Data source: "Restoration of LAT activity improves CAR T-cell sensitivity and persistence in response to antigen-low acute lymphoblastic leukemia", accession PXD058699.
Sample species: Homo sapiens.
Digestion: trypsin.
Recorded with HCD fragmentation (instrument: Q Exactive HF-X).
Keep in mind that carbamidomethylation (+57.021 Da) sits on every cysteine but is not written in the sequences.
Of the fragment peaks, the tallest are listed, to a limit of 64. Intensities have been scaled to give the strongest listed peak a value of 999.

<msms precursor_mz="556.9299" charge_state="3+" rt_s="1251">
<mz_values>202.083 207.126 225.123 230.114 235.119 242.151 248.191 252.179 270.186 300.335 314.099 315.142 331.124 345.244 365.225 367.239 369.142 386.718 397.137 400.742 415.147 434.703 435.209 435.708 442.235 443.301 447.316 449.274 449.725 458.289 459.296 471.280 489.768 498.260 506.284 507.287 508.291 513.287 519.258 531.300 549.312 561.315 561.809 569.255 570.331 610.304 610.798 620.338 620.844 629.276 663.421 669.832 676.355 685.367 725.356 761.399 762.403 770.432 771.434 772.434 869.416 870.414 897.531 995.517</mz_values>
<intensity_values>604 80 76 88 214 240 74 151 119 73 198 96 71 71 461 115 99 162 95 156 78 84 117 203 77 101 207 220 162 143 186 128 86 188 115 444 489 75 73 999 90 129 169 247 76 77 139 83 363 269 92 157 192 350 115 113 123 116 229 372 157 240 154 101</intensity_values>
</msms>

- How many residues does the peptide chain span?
  14 residues long.

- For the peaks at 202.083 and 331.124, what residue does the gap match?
  Between the peaks lies a gap of 129.041, matching glutamate (E), for which the residue mass is 129.043.

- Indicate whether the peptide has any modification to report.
  Yes, it carries a SILAC label on K9, phosphorylation on S11 and a heavy SILAC label on R14.

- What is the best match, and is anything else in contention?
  {"SNETQNPHK[+4.0251]PS[+79.9663]PSR[+6.0201]": "confident"}

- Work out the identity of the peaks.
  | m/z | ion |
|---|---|
| 365.225 | y3+ +PSR[+6.0201] |
| 629.276 | y5+ +PS[+79.9663] |
| 315.142 | y5++ |
| 761.399 | y6+ +K[+4.0251] |
| 449.725 | y7++ +H |
| 995.517 | y8+ +P |
| 498.260 | y8++ |
| 669.832 | y11++ +TQN |
| 202.083 | b2+ +SN |
| 331.124 | b3+ +E |
| 531.300 | y5-H3PO4+ |
| 663.421 | y6-H3PO4+ |
| 400.742 | y7-H3PO4++ |
| 897.531 | y8-H3PO4+ |
| 449.274 | y8-H3PO4++ |
| 506.284 | y9-H3PO4++ |
| 610.304 | y10-H2O++ |
| 610.798 | y10-NH3++ |
| 620.844 | y11-H3PO4++ |
| 685.367 | y12-H3PO4++ |
| 725.356 | y12-H2O++ |
| 314.099 | b3-NH3+ |
| 415.147 | b4-NH3+ |
| 207.126 | int. PH-CO |
| 230.114 | int. TQ |
| 235.119 | int. PH |
| 270.186 | int. HK[+4.0251] |
| 367.239 | int. PHK[+4.0251] |

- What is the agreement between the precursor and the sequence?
  +1.0 ppm, based on a calculated m/z of 556.9293.